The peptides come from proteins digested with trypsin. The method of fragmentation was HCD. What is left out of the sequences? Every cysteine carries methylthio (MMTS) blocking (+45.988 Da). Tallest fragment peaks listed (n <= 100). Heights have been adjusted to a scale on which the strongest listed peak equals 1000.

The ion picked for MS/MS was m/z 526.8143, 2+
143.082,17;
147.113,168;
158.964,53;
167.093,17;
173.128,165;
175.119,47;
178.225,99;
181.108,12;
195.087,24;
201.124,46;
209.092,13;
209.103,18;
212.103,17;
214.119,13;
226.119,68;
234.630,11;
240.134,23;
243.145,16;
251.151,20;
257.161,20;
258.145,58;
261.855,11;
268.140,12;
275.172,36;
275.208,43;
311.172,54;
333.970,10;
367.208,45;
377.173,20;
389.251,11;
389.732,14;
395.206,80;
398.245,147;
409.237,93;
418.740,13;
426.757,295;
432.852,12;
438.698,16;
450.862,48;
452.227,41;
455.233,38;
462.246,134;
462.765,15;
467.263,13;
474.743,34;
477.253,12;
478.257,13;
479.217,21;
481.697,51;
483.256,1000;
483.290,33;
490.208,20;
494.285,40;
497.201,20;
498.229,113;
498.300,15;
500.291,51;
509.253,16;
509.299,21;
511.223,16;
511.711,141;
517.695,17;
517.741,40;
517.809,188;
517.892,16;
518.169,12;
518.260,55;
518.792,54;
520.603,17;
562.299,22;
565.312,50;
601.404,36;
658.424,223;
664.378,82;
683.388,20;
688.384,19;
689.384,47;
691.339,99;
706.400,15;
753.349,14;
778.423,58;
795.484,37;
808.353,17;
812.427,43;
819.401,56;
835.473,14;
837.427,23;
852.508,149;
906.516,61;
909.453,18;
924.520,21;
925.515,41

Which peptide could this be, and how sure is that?
SLGHGLVNKK
Assignment confidence: almost certain, 99%
Competing matches: nothing close

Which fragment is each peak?
y1+ at 147.11 | y2+ at 275.21 | y3+ at 389.25 | y5+ at 601.40 | y6+ at 658.42 | y7+ at 795.48 | y7++ at 398.25 | y8+ at 852.51 | y8++ at 426.76 | b2+ at 201.12 | b3+ at 258.15 | b4+ at 395.21 | b5+ at 452.23 | b6+ at 565.31 | b7+ at 664.38 | b8+ at 778.42 | b9+ at 906.52 | y7-NH3++ at 389.73 | y8-NH3+ at 835.47 | b3-H2O+ at 240.13 | a2+ at 173.13 | a4+ at 367.21 | precursor-H2O++ at 517.81

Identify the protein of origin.
WD repeat domain 36 (Wdr36, Q3TAQ9), residues 364 to 373.